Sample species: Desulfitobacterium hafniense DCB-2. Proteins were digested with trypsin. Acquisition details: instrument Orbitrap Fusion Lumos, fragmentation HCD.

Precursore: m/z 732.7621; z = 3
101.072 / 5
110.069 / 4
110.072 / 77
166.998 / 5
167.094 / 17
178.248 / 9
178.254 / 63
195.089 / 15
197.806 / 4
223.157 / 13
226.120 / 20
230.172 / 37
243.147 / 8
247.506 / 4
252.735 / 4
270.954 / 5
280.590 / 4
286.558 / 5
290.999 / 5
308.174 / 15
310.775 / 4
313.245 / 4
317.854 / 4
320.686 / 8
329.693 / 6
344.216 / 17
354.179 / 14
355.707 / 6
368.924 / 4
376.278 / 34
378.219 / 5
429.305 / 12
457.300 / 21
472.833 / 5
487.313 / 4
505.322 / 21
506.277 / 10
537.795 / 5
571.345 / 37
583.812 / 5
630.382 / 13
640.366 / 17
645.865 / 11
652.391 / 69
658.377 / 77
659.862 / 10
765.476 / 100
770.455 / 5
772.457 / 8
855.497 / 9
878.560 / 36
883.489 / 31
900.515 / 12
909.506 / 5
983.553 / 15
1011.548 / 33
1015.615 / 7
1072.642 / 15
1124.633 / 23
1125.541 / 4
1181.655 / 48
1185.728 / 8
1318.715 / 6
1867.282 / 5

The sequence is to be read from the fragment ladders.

The 3+ precursor at m/z 732.7621 corresponds to a neutral mass of 2195.264 Da.

Series: y; read from: C-terminus; start: water plus a proton (19.018):
y1 376.278: +357.260 = K(+229.16)
y2 505.322: +129.044 = E
y3 652.391: +147.069 = F
y4 765.476: +113.085 = L/I
y5 878.560: +113.084 = L/I
y6 1015.615: +137.055 = H
y7 1072.642: +57.027 = G
y8 1185.728: +113.086 = L/I
Last y -> MH+ (whole peptide): 1010.54 = a gap, left open

b ladder from the N-terminus, baseline proton = 1.007:
b1 344.216: +343.209 = N with the terminal +229.16
b2 457.300: +113.084 = L/I
b3 571.345: +114.045 = N
b4 658.377: +87.032 = S
b6 883.489: +225.112 = possibly P + Q (order not shown)
b7 1011.548: +128.059 = Q
b8 1124.633: +113.085 = L/I
b9 1181.655: +57.022 = G
b10 1318.715: +137.060 = H

These singly charged ions give only part of the sequence: [+229.1629]-NLNS<gap 225.112>QLGHLLFEK[+229.1629]. L is written for L/I.

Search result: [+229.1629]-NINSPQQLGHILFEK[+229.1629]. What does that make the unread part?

The gap of 225.112 is PQ, calculated 225.111.
Whole peptide: calculated 2195.247 Da, measured 2195.264.

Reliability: secure
Marked peaks: y(1)+ (376.278); y(2)+ (505.322); y(3)+ (652.391); y(4)+ (765.476); y(5)+ (878.560); y(6)+ (1015.615); y(7)+ (1072.642); y(8)+ (1185.728); b(1)+ (344.216); b(2)+ (457.300); b(3)+ (571.345); b(4)+ (658.377); b(6)+ (883.489); b(7)+ (1011.548); b(8)+ (1124.633); b(9)+ (1181.655); b(10)+ (1318.715); b(10)++ (659.862); y(2)-H2O+ (487.313); b(4)-H2O+ (640.366); a(2)+ (429.305); a(4)+ (630.382); a(6)+ (855.497); a(7)+ (983.553); GH-CO internal (167.094); GH internal (195.089); PQ internal (226.120); LGH internal (308.174); PQQ internal (354.179); Q immonium (101.072); H immonium (110.072); cleaved tag (230.172)